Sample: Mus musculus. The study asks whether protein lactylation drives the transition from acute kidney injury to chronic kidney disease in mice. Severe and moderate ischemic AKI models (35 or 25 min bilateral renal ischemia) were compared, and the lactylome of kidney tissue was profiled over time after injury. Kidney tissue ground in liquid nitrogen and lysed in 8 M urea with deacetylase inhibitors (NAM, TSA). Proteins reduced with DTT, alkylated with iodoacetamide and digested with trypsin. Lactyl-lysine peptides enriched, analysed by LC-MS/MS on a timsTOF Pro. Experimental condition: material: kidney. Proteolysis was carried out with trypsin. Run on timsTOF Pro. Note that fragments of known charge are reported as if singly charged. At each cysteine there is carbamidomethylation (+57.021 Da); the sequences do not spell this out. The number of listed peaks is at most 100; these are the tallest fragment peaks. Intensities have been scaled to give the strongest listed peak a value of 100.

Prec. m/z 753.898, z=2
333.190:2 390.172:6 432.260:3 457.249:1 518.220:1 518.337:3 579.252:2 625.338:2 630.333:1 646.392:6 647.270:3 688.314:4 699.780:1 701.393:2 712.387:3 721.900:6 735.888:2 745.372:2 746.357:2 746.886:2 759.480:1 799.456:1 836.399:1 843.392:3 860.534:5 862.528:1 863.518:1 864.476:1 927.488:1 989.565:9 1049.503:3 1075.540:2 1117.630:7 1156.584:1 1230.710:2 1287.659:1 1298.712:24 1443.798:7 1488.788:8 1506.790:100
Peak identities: 333.190 = y(2) | 432.260 = y(3) | 646.392 = y(4) | 759.480 = y(5) | 860.534 = y(6) | 989.565 = y(7) | 1117.630 = y(8) | 1230.710 = y(9) | 390.172 = b(3) | 518.220 = b(4) | 647.270 = b(5) | 1075.540 = b(8) | 843.392 = b(7)-H2O | 1156.584 = b(9)-H2O | 721.900 = p-CH4SO^2 | 745.372 = p-NH3^2 | 1506.790 = p
ID: M(ox)ELQETIK(hib)VWK, good
Elemental formula: C68H111N15O21S; Share of listed intensity explained: 69%; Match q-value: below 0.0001; Species: Mus musculus